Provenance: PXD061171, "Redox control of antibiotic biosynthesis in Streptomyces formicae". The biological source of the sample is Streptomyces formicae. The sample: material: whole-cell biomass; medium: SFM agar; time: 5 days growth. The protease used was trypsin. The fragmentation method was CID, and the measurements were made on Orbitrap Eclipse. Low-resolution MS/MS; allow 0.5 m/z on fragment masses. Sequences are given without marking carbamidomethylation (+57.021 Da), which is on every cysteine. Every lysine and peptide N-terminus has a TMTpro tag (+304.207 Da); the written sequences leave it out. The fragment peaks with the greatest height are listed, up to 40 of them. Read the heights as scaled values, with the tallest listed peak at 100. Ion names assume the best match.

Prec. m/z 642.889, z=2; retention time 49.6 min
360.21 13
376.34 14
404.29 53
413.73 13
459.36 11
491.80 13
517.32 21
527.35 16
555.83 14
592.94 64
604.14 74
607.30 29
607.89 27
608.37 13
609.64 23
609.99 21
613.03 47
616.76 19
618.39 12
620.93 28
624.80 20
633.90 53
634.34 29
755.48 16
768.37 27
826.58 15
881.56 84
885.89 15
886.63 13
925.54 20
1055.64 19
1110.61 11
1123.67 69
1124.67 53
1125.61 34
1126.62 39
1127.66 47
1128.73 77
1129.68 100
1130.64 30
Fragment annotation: 360.21: y4, 459.36: y5, 768.37: y8, 881.56: y9, 404.29: b1, 517.32: b2, 618.39: b3, 755.48: b4, 826.58: b5, 413.73: b5^2, 925.54: b6, 491.80: b7^2, 527.35: b8^2, 1110.61: b9, 555.83: b9^2, 376.34: a1, 633.90: p-H2O^2
Leading candidate: VLTHAVGAGR 0.99
Molecular formula: C50[13C]7H98N16[15N]2O15
Matched intensity: 31%
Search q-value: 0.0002
Organism: Streptomyces formicae
Precursor neutral mass: 1283.763 Da
Stretches of unproven order: none